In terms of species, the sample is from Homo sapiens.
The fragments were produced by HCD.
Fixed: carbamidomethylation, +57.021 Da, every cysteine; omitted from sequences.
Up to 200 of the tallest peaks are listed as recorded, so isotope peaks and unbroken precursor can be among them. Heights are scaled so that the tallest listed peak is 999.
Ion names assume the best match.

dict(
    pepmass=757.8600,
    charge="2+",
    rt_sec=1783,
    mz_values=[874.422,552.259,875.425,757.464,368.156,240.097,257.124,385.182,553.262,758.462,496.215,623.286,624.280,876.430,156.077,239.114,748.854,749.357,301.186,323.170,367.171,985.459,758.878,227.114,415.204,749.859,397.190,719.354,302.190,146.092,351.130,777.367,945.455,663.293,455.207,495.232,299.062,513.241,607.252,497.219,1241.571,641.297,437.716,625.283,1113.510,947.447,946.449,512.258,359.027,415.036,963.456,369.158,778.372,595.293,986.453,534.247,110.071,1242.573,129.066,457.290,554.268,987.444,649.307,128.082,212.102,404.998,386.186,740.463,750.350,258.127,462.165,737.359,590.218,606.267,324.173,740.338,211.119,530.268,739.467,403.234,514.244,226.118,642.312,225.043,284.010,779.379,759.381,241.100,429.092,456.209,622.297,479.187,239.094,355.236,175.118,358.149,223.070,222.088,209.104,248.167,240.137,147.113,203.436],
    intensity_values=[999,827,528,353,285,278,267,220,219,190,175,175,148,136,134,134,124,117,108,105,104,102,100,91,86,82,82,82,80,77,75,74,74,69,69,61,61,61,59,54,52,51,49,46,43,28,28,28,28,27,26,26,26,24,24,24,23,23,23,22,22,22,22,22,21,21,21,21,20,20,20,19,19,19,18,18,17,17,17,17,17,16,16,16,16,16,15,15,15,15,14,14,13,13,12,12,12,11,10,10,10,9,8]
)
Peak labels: y8 (874.422), y5 (552.259), y8 M+1 (875.425), b3-NH3 (368.156), b2-NH3 (240.097), b2 (257.124), b3 (385.182), y5 M+1 (553.262), b4-NH3 (496.215), b5-H2O (623.286), b5-NH3 (624.280), y8 M+2 (876.430), y1 (156.077), b2-H2O (239.114), parent-H2O(2+) (748.854), parent-H2O(2+) M+1 (749.357), internal QPP (323.170), b3-H2O (367.171), y9-NH3 (985.459), y2 (227.114), parent-H2O(2+) M+2 (749.859), internal PPMA (397.190), y7 (777.367), b8-H2O (945.455), y6-NH3 (663.293), y4 (455.207), b4-H2O (495.232), b4 (513.241), b4-NH3 M+1 (497.219), y11-NH3 (1241.571), b5 (641.297), y8(2+) (437.716), b5-NH3 M+1 (625.283), y10-NH3 (1113.510), b8 (963.456), b3-NH3 M+1 (369.158), y7 M+1 (778.372), imm H (110.071), y11-NH3 M+1 (1242.573), y5 M+2 (554.268), b3 M+1 (386.186), b2 M+1 (258.127), internal QPP M+1 (324.173), b4 M+1 (514.244), internal QP (226.118), y7 M+2 (779.379), b2-NH3 M+1 (241.100), y4 M+1 (456.209), internal PQPPMA (622.297), y3 (358.149), y2-H2O (209.104)
Likeliest peptide: QQQQQPPQPPMAH
Certainty: 0.99
PTMs: none
Calculated monoisotopic mass: 1513.7096 Da
Precursor mass error: -2.7 ppm
Intensity explained: 76%
Backbone bonds with an ion: 10 of 12
Protein match: Homeobox protein CDX-1 (CDX1, P47902)
Protein positions: 217-229
Measured neutral mass: 1513.705 Da